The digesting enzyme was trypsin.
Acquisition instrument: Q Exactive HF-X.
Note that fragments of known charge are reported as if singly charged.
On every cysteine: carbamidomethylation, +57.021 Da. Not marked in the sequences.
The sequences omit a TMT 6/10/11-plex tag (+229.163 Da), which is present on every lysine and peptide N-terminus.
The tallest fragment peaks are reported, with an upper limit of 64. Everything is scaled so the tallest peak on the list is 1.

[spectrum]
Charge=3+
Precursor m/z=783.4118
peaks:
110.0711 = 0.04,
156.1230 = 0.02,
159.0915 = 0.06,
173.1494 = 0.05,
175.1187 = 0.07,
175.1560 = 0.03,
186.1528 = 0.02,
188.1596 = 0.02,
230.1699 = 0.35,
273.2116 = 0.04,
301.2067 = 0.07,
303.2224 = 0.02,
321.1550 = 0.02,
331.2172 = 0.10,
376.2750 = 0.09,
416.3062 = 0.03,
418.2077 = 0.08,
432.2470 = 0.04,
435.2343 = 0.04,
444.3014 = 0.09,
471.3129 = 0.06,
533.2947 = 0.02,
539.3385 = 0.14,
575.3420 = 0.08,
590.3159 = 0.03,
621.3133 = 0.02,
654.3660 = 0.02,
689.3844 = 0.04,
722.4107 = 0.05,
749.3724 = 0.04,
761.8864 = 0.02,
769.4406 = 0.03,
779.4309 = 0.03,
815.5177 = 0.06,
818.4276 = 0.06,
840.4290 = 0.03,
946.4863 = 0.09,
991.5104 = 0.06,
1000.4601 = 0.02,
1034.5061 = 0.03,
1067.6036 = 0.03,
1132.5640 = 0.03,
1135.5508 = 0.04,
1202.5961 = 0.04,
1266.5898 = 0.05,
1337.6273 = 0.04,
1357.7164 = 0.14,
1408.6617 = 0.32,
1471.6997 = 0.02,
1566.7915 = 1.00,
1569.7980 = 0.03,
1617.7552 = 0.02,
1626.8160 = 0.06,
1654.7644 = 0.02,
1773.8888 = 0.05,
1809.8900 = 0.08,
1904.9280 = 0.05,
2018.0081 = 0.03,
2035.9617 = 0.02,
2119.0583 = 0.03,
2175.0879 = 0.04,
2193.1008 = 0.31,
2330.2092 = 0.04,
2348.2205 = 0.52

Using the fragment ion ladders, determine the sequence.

Neutral precursor mass: 2347.214 Da, from m/z 783.4118 at charge 3+.

y ladder as read from the C-terminus, with water plus a proton (19.018) as the base:
y1 376.2750: +357.2572 = K(+229.16)
y2 539.3385: +163.0635 = Y
y3 654.3660: +115.0275 = D
y? 840.4290: +186.0630 = a gap that could be W, or A + D, or E + G
y? 1000.4601: +160.0311 = C(+57.02)
y? 1357.7164: +357.2563 = K(+229.16)
y? 1569.7980: +212.0816 = a gap that could be D + P
y? 1626.8160: +57.0180 = G
y? 1773.8888: +147.0728 = F
y? 1904.9280: +131.0392 = M
y? 2018.0081: +113.0801 = L/I
From the last y ion up to MH+: 330.21 = T with the terminal +229.16

b series | from N-terminus | start H+ (1.007):
b1 331.2172: +330.2099 = T with the terminal +229.16
b2 444.3014: +113.0842 = L/I
b3 575.3420: +131.0406 = M
b4 722.4107: +147.0687 = F
b5 779.4309: +57.0202 = G
b7 991.5104: +212.0795 = a gap that could be D + P
b? 1809.8900: +818.3796 = unidentified residues
Subtracting water and the last b ion from MH+: 520.32 = a gap that could be K(+229.16) + Y

Combined: TLMFG[gap 212.0795]KC[gap 186.0630]DYK. These steps give only the mass of each gap. Each L may be isoleucine.

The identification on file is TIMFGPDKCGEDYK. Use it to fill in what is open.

PD weighs 212.080, for the gap of 212.0795.
GE weighs 186.064, for the gap of 186.0630.
The peptide's calculated mass is 2347.216 Da.

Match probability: 99%
Peak assignments:
whole tag: 230.17
a_1: 303.22
b_1: 331.22
y_1: 376.28
a_2: 416.31
b_2: 444.30
y_2: 539.34
b_3: 575.34
y_3: 654.37
b_4: 722.41
b_5: 779.43
y_5: 840.43
b_7: 991.51
y_6: 1000.46
y_7: 1357.72
y_9: 1569.80
y_10: 1626.82
y_11: 1773.89
b_12: 1809.89
y_12: 1904.93
y_13: 2018.01
p: 2348.22